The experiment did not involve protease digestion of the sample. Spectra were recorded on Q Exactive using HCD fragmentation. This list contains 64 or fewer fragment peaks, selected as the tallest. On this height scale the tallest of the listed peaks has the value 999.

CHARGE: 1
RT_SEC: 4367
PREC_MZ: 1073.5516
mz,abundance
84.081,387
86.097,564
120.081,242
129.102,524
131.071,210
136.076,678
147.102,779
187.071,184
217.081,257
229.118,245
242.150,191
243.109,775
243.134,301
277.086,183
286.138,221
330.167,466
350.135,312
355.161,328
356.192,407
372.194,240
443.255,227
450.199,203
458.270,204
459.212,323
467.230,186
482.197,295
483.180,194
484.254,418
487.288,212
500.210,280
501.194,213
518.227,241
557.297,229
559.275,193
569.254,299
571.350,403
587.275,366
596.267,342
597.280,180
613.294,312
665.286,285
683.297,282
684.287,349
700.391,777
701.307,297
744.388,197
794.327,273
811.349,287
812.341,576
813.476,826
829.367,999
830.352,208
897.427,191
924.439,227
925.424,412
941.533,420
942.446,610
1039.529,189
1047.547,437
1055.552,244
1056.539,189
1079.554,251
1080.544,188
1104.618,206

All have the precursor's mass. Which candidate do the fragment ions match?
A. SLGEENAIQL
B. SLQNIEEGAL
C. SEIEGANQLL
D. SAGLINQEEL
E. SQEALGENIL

Option C: SEIEGANQLL.

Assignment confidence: confident, 99%
Fragment annotation: b8 at 829.37, internal GAN at 243.11, b9 at 942.45, b8-NH3 at 812.34, imm(L/I) at 86.10, b3 at 330.17, b9-NH3 at 925.42, internal NQL at 356.19, b6 at 587.28, b7-NH3 at 684.29, b4 at 459.21, b6-H2O at 569.25, b7 at 701.31, b8-H2O at 811.35, b7-H2O at 683.30, b2 at 217.08, precursor-H2O at 1055.55, b9-H2O at 924.44, y4 at 487.29, y7 at 744.39, a6 at 559.28, precursor-NH3 at 1056.54